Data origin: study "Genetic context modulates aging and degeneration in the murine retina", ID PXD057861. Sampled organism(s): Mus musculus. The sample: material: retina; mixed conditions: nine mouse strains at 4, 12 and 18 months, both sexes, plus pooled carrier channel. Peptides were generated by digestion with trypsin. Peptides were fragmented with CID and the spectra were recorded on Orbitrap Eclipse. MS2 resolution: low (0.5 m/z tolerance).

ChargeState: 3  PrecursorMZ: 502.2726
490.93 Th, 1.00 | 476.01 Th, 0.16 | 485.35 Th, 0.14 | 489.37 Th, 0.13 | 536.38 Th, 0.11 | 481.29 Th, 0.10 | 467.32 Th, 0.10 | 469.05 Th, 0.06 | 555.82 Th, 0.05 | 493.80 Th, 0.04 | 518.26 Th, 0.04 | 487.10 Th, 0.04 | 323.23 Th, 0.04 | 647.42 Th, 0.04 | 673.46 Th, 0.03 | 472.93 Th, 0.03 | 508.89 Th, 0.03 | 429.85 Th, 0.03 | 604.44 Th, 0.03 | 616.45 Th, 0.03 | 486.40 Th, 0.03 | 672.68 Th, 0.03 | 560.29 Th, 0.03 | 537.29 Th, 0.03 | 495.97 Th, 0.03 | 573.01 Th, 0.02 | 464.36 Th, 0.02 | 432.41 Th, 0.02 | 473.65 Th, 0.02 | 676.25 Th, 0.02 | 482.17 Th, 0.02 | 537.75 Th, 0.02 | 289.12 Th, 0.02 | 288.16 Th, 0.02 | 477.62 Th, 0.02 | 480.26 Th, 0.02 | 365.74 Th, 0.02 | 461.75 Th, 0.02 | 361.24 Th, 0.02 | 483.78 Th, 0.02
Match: [TMTpro]-SGSPPQSAGASVR, probability 99%
PTMs: a TMTpro tag on the N-terminus
Calculated mass: 1503.7966 Da
Backbone bonds with an ion: 5 of 12
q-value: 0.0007
Protein match: Neogenin (Neo1, P97798)
Residues: 47-59
Protein's organism: Mus musculus
Measured neutral mass: 1503.796 Da
Stretches of unproven order: S1-S3, P4-Q6, A10-R13
Peaks accounted for:
y4	432.41
y10(2+)	485.35
y5	489.37
b3	536.38
b3 M+1	537.29
y6	560.29
y7	647.42